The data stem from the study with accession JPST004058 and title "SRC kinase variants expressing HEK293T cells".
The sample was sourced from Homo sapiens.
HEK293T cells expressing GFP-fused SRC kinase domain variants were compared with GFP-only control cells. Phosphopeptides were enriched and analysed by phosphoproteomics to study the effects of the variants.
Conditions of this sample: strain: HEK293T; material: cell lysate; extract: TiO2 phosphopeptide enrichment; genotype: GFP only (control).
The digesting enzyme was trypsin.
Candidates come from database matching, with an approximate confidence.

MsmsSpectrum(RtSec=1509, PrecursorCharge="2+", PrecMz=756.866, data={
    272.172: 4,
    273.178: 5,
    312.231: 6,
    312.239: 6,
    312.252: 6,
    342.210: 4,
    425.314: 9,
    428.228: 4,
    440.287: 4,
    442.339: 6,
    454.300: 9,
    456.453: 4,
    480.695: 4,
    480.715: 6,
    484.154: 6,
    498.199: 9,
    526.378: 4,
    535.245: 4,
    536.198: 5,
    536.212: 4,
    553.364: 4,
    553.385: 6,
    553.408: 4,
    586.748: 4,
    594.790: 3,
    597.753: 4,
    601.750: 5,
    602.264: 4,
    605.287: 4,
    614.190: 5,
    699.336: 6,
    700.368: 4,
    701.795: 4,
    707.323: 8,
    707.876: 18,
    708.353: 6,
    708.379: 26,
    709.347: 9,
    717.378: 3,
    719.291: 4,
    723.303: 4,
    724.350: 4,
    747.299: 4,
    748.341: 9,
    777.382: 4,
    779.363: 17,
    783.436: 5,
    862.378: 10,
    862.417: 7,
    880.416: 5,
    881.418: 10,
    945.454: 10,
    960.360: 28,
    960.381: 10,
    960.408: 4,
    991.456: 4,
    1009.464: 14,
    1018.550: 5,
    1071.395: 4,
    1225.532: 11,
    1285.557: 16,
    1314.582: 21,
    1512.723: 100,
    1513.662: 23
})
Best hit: VVIIQPHDDGS[Phospho]PR, secure
Modifications: phosphorylation on S11
Share of listed intensity explained: 45%
Bonds covered: 6 of 12
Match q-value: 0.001
Organism: Homo sapiens
Precursor neutral mass: 1511.717 Da
Stretches of unproven order: P6-S11, P12-R13
Explained peaks:
272.172 y2
312.231 b3
425.314 b4
536.198 y9-NH3++
553.364 b5
707.323 y12++
707.876 precursor-H3PO4++
708.379 precursor-H3PO4++ isotope
748.341 precursor-NH3++
862.378 y8-H3PO4
960.360 y8
1071.395 y9-NH3
1314.582 y11
1512.723 precursor